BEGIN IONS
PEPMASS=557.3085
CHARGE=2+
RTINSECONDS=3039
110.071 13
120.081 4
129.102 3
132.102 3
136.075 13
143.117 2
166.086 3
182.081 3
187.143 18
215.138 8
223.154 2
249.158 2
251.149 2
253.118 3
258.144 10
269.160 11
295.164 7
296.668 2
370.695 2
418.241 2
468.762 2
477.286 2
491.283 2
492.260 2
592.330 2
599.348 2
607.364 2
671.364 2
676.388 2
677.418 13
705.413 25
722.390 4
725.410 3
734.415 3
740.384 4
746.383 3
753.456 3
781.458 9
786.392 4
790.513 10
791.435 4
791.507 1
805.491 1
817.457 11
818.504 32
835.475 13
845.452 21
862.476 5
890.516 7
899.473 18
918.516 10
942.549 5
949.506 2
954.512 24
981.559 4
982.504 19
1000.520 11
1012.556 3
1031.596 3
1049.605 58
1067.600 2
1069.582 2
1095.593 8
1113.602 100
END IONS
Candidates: {"TLLDRM(+15.99)VHL": "99%"}
Modified residues: oxidation on M6 | Bond coverage: 8 of 8 | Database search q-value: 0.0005 | Neutral mass: 1112.602 Da
Peak annotations: Imm-H = 110.071, y1+ = 132.102, a2+ = 187.143, b2+ = 215.138, y2-H2O+ = 251.149, y2+ = 269.160, b5+ = 599.348, y5-CH4SO+ = 607.364, y5+ = 671.364, y6-CH4SO+ = 722.390, b6+ = 746.383, b7-CH4SO+ = 781.458, y6+ = 786.392, a7+ = 817.457, y7-CH4SO+ = 835.475, b7+ = 845.452, y7+ = 899.473, b8-CH4SO+ = 918.516, a8+ = 954.512, b8+ = 982.504, y8+ = 1012.556, prec+ = 1113.602

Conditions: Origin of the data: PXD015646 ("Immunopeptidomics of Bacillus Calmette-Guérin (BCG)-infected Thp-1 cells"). Sample details: organism: Homo sapiens infected with Mycobacterium bovis BCG; strain: THP-1; material: macrophage-like cells (PMA-differentiated); treatment: infection with BCG-GFP; extract: HLA class I-bound peptides (W6/32 immunoprecipitation); fraction: pooled odd HPLC fractions. Undigested sample; no protease applied. Acquisition instrument: Orbitrap Fusion Lumos.